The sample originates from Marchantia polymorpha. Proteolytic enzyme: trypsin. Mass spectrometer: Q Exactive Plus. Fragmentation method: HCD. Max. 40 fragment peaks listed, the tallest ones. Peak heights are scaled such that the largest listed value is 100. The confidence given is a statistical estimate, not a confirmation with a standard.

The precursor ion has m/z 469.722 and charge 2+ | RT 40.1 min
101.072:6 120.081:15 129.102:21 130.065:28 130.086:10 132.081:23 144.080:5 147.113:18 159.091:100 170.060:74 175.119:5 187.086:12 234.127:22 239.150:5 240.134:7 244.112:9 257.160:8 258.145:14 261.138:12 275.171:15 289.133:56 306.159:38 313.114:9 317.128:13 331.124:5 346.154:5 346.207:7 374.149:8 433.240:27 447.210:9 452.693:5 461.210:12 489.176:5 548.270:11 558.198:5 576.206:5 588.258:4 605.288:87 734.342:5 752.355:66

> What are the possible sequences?
* WFGDSAQK [99%]

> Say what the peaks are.
y1 +K = 147.11, y2 +Q = 275.17, y3 +A = 346.21, y4 +S = 433.24, y5 +D = 548.27, y6 +G = 605.29, y7 +F = 752.36, y1-H2O = 129.10, y1-NH3 = 130.09, y2-H2O = 257.16, y2-NH3 = 258.15, y6-NH3 = 588.26, y7-H2O = 734.34, a2 = 306.16, parent-NH3²⁺ = 461.21, int(GDSA) = 331.12, Imm-Q = 101.07, Imm-F = 120.08, Imm-W = 159.09